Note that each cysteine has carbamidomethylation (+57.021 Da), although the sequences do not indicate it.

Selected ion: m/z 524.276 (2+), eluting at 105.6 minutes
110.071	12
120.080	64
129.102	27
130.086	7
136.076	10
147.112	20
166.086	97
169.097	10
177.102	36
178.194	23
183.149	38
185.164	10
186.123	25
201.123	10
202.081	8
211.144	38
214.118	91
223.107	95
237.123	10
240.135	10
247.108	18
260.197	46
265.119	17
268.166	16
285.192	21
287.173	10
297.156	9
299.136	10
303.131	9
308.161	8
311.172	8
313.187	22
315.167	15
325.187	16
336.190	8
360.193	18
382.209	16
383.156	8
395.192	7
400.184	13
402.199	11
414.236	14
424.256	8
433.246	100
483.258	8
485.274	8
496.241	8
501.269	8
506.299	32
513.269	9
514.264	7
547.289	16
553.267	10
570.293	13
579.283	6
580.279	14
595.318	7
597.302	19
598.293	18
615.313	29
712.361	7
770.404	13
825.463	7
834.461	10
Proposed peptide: GGVVTSNPLGF 99%
Modifications: none
Molecular formula: C47H74N12O15
Monoisotopic mass: 1046.5397 Da
Matched intensity: 63%
Backbone bonds with an ion: 8 of 10
From protein: Very long-chain specific acyl-CoA dehydrogenase, mitochondrial (ACADVL, P49748)
Organism: Homo sapiens
Residues whose order the peaks leave open: G1-V3
Fragment ions: 120.080 (imm. F), 166.086 (y1), 183.149 (int PL-CO), 186.123 (a3), 201.123 (int VT), 202.081 (int SN), 211.144 (int PL), 214.118 (b3), 223.107 (y2), 268.166 (int PLG), 285.192 (a4), 299.136 (int SNP), 303.131 (int TSN), 313.187 (b4), 325.187 (int NPL), 336.190 (y3), 382.209 (int NPLG), 400.184 (int TSNP), 402.199 (int VTSN), 414.236 (b5), 433.246 (y4), 483.258 (b6-H2O), 501.269 (b6), 547.289 (y5), 597.302 (b7-H2O), 598.293 (b7-NH3), 615.313 (b7), 712.361 (b8), 825.463 (b9)

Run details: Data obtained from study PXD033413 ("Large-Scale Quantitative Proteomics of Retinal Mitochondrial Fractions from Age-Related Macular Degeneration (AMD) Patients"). The sample comes from Homo sapiens. Experimental condition: material: retinal pigment epithelium, organelle-enriched fraction; clinical group: no AMD (Minnesota Grading System stage 1). Proteins were subjected to digestion with trypsin. Mass spectrometer used: Orbitrap Fusion Lumos.